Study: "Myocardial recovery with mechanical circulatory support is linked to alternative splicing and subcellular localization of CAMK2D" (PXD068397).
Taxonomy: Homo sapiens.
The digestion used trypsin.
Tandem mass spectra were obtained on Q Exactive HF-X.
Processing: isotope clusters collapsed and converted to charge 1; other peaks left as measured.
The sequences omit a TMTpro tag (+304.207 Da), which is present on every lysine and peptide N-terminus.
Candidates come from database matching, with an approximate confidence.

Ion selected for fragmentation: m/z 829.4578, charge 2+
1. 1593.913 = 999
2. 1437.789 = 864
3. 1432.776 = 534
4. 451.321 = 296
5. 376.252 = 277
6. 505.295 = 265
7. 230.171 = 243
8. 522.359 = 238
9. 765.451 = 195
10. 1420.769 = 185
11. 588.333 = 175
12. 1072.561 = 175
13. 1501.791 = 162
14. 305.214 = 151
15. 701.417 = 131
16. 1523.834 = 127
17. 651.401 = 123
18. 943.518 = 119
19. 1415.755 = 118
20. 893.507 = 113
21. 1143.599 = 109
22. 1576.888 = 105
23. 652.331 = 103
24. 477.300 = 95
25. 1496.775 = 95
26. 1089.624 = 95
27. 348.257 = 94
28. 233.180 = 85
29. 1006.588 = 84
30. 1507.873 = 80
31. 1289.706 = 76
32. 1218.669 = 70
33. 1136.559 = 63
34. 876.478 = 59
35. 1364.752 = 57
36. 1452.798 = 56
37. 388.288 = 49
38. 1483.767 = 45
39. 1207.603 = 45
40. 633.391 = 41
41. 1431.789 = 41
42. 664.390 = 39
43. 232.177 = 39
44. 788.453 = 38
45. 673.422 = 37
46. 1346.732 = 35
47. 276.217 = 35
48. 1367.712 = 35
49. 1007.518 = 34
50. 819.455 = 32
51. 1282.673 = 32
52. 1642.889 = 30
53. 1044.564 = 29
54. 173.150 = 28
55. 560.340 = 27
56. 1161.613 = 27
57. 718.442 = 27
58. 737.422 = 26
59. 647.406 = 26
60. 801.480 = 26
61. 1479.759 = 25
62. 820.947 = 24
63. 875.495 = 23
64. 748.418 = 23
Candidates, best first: {"AEM(+15.99)LQNEAK": "99%"}
Formula: C58[13C]14H122N14[15N]4O23S
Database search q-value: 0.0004
Measured neutral mass: 1656.901 Da
Order taken from the database: none
Ions assigned: 451.321 is y1, 522.359 is y2, 651.401 is y3, 765.451 is y4, 893.507 is y5, 1006.588 is y6, 1282.673 is y8, 376.252 is b1, 505.295 is b2, 652.331 is b3, 1007.518 is b6, 1136.559 is b7, 1207.603 is b8, 633.391 is y3-H2O, 748.418 is y4-NH3, 875.495 is y5-H2O, 876.478 is y5-NH3, 1089.624 is y7-CH4SO, 1218.669 is y8-CH4SO, 588.333 is b3-CH4SO, 701.417 is b4-CH4SO, 943.518 is b6-CH4SO, 1072.561 is b7-CH4SO, 1143.599 is b8-CH4SO, 348.257 is a1, 477.300 is a2, 820.947 is prec-NH3^2, 305.214 is whole tag